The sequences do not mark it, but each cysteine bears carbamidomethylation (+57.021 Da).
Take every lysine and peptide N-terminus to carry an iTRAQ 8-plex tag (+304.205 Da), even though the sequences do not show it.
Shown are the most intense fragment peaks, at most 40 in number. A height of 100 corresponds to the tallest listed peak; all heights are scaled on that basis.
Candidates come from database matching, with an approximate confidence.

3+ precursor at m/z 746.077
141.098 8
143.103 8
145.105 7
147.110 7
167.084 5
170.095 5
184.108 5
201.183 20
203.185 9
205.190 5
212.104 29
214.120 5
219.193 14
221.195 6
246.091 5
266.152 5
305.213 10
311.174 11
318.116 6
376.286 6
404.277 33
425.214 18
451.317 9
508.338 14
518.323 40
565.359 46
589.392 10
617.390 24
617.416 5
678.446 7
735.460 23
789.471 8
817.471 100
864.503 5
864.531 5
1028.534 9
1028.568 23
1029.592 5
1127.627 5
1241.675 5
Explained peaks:
451.317  y1 +K
508.338  y2 +G
565.359  y3 +G
678.446  y4 +L
735.460  y5 +G
864.503  y6 +E
404.277  b1 +V
518.323  b2 +N
617.390  b3 +V
817.471  b5 +EA
1028.568  b7 +PN
1127.627  b8 +V
1241.675  b9 +N
376.286  a1
589.392  a3
789.471  a5
184.108  PN-CO internal
212.104  PN internal
246.091  NM internal
425.214  PNVN internal
305.213  intact tag
Peptide call: VNVEAPNVNMEGLGGK (confidence 99%)
PTMs: only the fixed ones; Elemental formula: C82[13C]14H162N26[15N]2O30S; Theoretical neutral mass: 2235.2143 Da; Explained intensity: 74%; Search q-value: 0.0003; Protein match: AHNAK nucleoprotein (Ahnak, E9Q616); Organism: Mus musculus; Precursor neutral mass: 2235.209 Da

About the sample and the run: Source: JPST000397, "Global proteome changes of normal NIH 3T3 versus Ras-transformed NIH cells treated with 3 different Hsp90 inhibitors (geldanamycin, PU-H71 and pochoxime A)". Sample: Mus musculus. Sample details: material: cultured fibroblast cells; time: 24 h treatment; medium: DMEM with 10% fetal bovine serum; mixed in run: normal NIH-3T3 and Ras-transformed NIH-3T3 cells treated with vehicle (DMSO), geldanamycin, PU-H71 or pochoxime A. The digestion used trypsin. Recorded on TripleTOF 5600.